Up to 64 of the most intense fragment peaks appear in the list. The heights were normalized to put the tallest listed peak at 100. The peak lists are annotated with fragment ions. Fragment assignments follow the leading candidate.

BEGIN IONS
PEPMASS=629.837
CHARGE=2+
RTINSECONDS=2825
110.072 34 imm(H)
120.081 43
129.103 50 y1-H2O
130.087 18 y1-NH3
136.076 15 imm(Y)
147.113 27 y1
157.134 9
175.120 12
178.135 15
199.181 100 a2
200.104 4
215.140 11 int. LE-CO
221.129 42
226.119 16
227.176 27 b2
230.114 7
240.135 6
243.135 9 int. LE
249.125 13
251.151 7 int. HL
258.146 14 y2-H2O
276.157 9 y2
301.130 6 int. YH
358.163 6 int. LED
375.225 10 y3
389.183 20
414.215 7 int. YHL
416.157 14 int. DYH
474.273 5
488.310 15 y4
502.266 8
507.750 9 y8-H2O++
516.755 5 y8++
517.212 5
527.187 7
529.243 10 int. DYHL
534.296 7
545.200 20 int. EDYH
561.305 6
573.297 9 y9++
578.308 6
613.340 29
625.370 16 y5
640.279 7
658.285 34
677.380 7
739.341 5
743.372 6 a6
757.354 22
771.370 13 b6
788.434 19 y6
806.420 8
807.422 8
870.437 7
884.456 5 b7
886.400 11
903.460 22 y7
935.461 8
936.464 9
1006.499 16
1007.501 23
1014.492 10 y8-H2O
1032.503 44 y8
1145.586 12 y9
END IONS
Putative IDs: {"LLEDYHLVEK": "99%"}
Modified residues: none
Elemental formula: C58H91N13O18
Explained intensity: 58%
Bonds covered: 9 of 9
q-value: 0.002
Peptide ends: one end was not made by the enzyme

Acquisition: Proteolytic enzyme: trypsin. Fragmented using HCD.